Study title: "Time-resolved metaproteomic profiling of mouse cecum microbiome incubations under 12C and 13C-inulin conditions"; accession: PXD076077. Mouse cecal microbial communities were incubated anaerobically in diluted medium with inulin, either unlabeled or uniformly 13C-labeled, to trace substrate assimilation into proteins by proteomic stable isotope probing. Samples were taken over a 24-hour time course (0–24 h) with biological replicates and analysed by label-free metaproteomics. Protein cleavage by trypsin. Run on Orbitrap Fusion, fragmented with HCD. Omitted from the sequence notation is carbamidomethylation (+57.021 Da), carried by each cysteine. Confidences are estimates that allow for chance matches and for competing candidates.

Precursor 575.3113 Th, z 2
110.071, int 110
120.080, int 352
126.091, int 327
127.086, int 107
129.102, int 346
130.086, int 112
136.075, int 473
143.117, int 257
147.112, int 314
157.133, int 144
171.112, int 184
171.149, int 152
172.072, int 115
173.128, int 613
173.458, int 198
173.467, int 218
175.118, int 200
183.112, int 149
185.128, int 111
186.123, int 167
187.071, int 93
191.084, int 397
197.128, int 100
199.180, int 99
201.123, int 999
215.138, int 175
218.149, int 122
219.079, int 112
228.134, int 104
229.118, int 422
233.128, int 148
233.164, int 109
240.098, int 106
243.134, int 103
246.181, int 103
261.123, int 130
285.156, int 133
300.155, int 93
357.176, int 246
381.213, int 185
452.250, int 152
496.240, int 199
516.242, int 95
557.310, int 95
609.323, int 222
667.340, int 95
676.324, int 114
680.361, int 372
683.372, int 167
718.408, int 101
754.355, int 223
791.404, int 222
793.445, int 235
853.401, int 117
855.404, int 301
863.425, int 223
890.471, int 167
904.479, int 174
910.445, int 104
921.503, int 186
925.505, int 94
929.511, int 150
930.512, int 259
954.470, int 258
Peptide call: VEQLAIDYAK
Match probability: 99%
Chemical formula: C52H84N12O17 | Monoisotopic mass: 1148.6077 Da | Bonds covered: 8 of 9 | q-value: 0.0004 | Precursor neutral mass: 1148.608 Da | Stretches of unproven order: V1-E2
Matched peaks: y1-H2O+ at 129.10, y1-NH3+ at 130.09, imm. Y at 136.08, y1+ at 147.11, a2+ at 201.12, y2+ at 218.15, b2+ at 229.12, internal AID at 300.16, b3+ at 357.18, y3+ at 381.21, b4-H2O+ at 452.25, y4+ at 496.24, y5+ at 609.32, y6+ at 680.36, y7+ at 793.45, y8-NH3+ at 904.48, y8+ at 921.50